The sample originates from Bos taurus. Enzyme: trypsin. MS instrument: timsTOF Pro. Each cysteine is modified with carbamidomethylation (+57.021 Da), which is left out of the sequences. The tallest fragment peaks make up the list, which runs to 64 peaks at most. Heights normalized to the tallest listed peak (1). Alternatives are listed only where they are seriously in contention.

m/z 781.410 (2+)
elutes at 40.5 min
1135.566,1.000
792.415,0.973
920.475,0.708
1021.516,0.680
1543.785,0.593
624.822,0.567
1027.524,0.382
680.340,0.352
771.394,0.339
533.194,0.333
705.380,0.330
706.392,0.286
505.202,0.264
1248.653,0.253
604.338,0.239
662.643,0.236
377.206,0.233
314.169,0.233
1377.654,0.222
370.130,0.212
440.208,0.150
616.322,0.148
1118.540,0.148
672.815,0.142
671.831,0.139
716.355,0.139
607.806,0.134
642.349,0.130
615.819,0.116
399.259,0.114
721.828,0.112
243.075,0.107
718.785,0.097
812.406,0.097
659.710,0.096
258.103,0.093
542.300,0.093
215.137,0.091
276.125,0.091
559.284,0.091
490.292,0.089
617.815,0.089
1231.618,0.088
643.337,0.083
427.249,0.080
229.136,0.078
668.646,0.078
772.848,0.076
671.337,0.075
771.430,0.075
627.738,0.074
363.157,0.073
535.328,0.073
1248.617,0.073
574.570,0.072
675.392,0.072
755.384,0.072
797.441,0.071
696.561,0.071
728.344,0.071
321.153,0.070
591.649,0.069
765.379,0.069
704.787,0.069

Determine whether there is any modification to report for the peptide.
No.

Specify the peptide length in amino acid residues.
14 amino acid residues.

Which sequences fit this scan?
AIELNTQSTNITTR
ID confidence: 99%
Next best: none in contention

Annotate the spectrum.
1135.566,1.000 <y10>
792.415,0.973 <y7>
920.475,0.708 <y8>
1021.516,0.680 <y9>
1543.785,0.593 <none>
624.822,0.567 <y11^2>
1027.524,0.382 <none>
680.340,0.352 <y12-H2O^2>
771.394,0.339 <none>
533.194,0.333 <none>
705.380,0.330 <y6>
706.392,0.286 <none>
505.202,0.264 <none>
1248.653,0.253 <y11>
604.338,0.239 <y5>
662.643,0.236 <none>
377.206,0.233 <y3>
314.169,0.233 <b3>
1377.654,0.222 <none>
370.130,0.212 <none>
440.208,0.150 <none>
616.322,0.148 <y11-NH3^2>
1118.540,0.148 <y10-NH3>
672.815,0.142 <none>
671.831,0.139 <none>
716.355,0.139 <none>
607.806,0.134 <none>
642.349,0.130 <b6>
615.819,0.116 <y11-H2O^2>
399.259,0.114 <a4>
721.828,0.112 <none>
243.075,0.107 <none>
718.785,0.097 <none>
812.406,0.097 <none>
659.710,0.096 <none>
258.103,0.093 <none>
542.300,0.093 <none>
215.137,0.091 <int. IT>
276.125,0.091 <none>
559.284,0.091 <y10-H2O^2>
490.292,0.089 <y4>
617.815,0.089 <none>
1231.618,0.088 <y11-NH3>
643.337,0.083 <none>
427.249,0.080 <b4>
229.136,0.078 <none>
668.646,0.078 <none>
772.848,0.076 <none>
671.337,0.075 <none>
771.430,0.075 <none>
627.738,0.074 <none>
363.157,0.073 <none>
535.328,0.073 <none>
1248.617,0.073 <none>
574.570,0.072 <none>
675.392,0.072 <none>
755.384,0.072 <none>
797.441,0.071 <none>
696.561,0.071 <none>
728.344,0.071 <none>
321.153,0.070 <none>
591.649,0.069 <none>
765.379,0.069 <none>
704.787,0.069 <none>